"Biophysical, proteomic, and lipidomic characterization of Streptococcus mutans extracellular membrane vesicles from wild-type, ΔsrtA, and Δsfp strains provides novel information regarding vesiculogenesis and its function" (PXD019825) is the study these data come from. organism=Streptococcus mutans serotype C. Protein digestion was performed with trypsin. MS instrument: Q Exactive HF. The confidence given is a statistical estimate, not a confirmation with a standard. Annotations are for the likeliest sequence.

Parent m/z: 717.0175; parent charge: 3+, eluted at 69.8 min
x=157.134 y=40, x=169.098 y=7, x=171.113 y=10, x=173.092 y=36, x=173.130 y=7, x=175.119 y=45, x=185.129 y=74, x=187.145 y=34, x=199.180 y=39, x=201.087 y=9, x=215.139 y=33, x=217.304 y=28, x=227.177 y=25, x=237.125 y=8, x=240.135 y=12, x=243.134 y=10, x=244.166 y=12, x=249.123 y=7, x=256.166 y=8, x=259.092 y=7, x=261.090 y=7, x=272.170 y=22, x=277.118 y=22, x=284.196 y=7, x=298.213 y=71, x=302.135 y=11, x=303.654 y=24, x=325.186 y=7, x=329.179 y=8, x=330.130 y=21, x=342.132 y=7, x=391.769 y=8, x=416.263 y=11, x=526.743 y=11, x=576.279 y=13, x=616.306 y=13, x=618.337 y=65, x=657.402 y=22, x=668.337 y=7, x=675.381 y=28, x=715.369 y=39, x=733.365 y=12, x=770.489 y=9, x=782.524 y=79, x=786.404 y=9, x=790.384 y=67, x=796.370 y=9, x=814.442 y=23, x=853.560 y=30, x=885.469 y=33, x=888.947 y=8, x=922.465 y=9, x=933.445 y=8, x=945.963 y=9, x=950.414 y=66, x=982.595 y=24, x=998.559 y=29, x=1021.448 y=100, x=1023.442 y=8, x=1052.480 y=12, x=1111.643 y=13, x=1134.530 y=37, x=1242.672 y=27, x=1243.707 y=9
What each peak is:
m/z 175.12: y1+ +R
m/z 782.52: y7+
m/z 391.77: y7++
m/z 853.56: y8+ +A
m/z 982.60: y9+ +E
m/z 1111.64: y10+ +E
m/z 1242.67: y11+ +M
m/z 786.40: y14++ +AEE
m/z 173.09: b2+ +TA
m/z 302.14: b3+ +E
Potential peptides: {"TAEFEAEEMEEAPAIKVVR": "99%"}
Modified residues: none | Elemental formula: C93H149N23O33S | Calculated mass: 2148.0409 Da | Precursor mass error: -4.7 ppm | Intensity explained: 19% | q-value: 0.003 | Protein's organism: Streptococcus mutans | Measured neutral mass: 2148.031 Da